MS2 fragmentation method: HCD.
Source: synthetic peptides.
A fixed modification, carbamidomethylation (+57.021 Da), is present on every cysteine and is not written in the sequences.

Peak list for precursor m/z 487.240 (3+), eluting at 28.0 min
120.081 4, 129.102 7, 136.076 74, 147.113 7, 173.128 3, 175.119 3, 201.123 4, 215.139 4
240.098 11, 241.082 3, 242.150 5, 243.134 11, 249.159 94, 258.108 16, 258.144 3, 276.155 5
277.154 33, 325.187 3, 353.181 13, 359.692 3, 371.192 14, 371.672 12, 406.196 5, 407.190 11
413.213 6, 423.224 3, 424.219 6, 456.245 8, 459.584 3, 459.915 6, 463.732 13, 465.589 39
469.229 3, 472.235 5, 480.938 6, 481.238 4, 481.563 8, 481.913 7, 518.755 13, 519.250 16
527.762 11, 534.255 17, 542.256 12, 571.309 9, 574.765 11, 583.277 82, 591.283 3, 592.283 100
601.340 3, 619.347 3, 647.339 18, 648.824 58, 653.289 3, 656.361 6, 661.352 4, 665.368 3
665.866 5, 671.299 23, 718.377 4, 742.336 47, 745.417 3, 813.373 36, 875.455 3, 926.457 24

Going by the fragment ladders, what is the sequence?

Converting the precursor at m/z 487.240 (3+) to neutral mass gives 1458.698 Da.

Stepping through the y ions from the C-terminus, beginning from water plus a proton (19.018):
y1 147.113: +128.095 = K
y2 276.155: +129.042 = E
y3 413.213: +137.058 = H
y4 542.256: +129.043 = E
y5 671.299: +129.043 = E
y6 742.336: +71.037 = A
y7 813.373: +71.037 = A
y8 926.457: +113.084 = L/I
Difference between MH+ and the last y ion: 533.25 = a gap, left open

b series | from N-terminus | start H+ (1.007):
b2 277.154: +276.147 = possibly L/I + Y (order not shown)
b3 406.196: +129.042 = E
b4 534.255: +128.059 = Q
b5 647.339: +113.084 = L/I
b6 718.377: +71.038 = A

These steps get as far as (276.147 Da)EQLAAEEHEK, leaving the gaps open. L is written for L/I.

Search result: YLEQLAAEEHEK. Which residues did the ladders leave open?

YL accounts for the 276.147 gap (calc. 276.147).
Its calculated mass is 1458.699 Da, and the precursor gives 1458.698.

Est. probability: 99%
Assigned peaks:
- 147.113: y1
- 276.155: y2
- 413.213: y3
- 542.256: y4
- 671.299: y5
- 742.336: y6
- 371.672: y6(2+)
- 813.373: y7
- 407.190: y7(2+)
- 926.457: y8
- 463.732: y8(2+)
- 527.762: y9(2+)
- 592.283: y10(2+)
- 648.824: y11(2+)
- 277.154: b2
- 406.196: b3
- 534.255: b4
- 647.339: b5
- 718.377: b6
- 129.102: y1-18
- 258.144: y2-18
- 653.289: y5-18
- 518.755: y9-18(2+)
- 519.250: y9-17(2+)
- 583.277: y10-18(2+)
- 249.159: a2
- 619.347: a5
- 481.238: precursor-18(3+)
- 481.563: precursor-17(3+)
- 215.139: internal LE-28
- 240.098: internal EQ-18
- 242.150: internal QL
- 243.134: internal LE
- 258.108: internal EQ
- 353.181: internal LEQ-18
- 371.192: internal LEQ
- 136.076: immonium Y